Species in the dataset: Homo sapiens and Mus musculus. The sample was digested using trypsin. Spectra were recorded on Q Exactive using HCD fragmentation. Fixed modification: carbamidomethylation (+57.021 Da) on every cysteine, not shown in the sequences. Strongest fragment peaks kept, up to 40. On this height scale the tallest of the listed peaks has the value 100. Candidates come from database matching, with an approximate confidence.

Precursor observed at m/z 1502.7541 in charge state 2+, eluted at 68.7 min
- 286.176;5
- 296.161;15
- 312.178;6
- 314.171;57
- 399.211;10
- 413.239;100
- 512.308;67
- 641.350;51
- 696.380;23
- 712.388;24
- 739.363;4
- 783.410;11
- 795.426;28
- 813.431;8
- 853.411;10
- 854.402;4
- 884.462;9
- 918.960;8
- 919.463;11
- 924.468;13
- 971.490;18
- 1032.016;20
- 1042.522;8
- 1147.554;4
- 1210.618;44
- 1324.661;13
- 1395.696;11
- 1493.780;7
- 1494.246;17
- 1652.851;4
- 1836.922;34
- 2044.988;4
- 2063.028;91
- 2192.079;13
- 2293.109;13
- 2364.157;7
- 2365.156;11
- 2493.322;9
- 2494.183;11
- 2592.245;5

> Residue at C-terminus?
Arginine, i.e. R.

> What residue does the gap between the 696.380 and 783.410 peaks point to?
Here the gap is 87.030, a match for serine (S) with its residue mass of 87.032.

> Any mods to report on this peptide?
Yes, the peptide is modified: acetylation on the N-terminus.

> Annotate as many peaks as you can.
312.178	y2 +HR
399.211	y3 +S
696.380	y6 +PSL
783.410	y7 +S
884.462	y8 +T
971.490	y9 +S
1042.522	y10 +A
1210.618	y12 +PA
1324.661	y13 +N
1395.696	y14 +A
1652.851	y17 +GSI
1836.922	y19 +PS
918.960	y19(2+)
2063.028	y21 +PE
1032.016	y21(2+)
2293.109	y23 +TE
2364.157	y24 +A
2592.245	y26 +VE
314.171	b3 +[+42.0106]-ATV
413.239	b4 +V
512.308	b5 +V
641.350	b6 +E
712.388	b7 +A
813.431	b8 +T
296.161	b3-18
795.426	b8-18
924.468	b9-18
286.176	a3
1494.246	p-17(2+)
919.463	y19(2+) isotope
2365.156	y24 isotope

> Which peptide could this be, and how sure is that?
[+42.0106]-ATVVVEATEPEPSGSIANPAASTSPSLSHR (prob. 99%)

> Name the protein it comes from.
Microtubule-associated protein 1B (MAP1B, P46821, Homo sapiens), residues 2 to 31.

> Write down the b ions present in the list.
b3, b4, b5, b6, b7 and b8.

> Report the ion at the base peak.
At m/z 413.239: b4, corresponding to the first 4 residues (ATVV), charge 1+.

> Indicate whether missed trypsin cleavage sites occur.
The peptide contains none.